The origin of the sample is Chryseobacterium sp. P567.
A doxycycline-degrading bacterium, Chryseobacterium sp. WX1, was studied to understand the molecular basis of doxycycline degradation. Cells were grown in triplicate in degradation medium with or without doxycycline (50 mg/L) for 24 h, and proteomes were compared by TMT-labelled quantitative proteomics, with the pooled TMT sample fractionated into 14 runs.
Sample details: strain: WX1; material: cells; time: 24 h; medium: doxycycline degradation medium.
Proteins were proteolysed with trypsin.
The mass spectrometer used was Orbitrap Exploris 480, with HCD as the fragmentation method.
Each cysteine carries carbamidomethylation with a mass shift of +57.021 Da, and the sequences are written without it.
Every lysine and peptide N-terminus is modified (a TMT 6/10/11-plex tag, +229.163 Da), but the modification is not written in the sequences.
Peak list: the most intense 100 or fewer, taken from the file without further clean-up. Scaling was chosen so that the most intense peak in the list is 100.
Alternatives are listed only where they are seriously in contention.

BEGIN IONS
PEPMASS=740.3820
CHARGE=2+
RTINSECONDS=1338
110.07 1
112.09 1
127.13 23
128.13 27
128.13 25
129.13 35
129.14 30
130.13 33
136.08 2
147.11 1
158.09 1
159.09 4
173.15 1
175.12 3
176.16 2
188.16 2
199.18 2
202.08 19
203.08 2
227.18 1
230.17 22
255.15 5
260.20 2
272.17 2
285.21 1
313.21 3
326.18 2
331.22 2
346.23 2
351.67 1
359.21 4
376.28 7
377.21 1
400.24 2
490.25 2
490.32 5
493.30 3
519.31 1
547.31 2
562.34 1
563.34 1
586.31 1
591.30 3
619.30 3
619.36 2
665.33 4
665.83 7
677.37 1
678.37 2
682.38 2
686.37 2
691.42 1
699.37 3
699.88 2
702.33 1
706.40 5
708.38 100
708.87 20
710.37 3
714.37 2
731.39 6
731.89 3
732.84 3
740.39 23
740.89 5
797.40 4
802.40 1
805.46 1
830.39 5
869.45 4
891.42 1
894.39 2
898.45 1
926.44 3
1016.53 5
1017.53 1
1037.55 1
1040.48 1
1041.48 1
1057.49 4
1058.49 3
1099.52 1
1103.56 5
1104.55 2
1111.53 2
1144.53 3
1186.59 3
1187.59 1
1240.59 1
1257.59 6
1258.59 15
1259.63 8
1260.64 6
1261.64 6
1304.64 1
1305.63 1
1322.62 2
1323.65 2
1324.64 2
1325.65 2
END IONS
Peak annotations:
mz,ion
127.13,tag reporter
128.13,tag reporter
128.13,tag reporter
129.13,tag reporter
129.14,tag reporter
130.13,tag reporter
136.08,Imm-Y
230.17,cleaved tag
376.28,y1
377.21,b1
400.24,b2-64
490.32,y2
547.31,b3-64
619.36,y3
706.40,y4
708.38,precursor-64^2+
710.37,b4-64
797.40,b5-64
869.45,y5
926.44,b6-64
1016.53,y6
1017.53,y6 iso1
1040.48,b7-64
1041.48,b7-64 iso1
1103.56,y7
Sequence: M[Oxidation]SFYSENK - probable
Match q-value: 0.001
Precursor neutral mass: 1478.749 Da
Peptide ends: one end was not made by the enzyme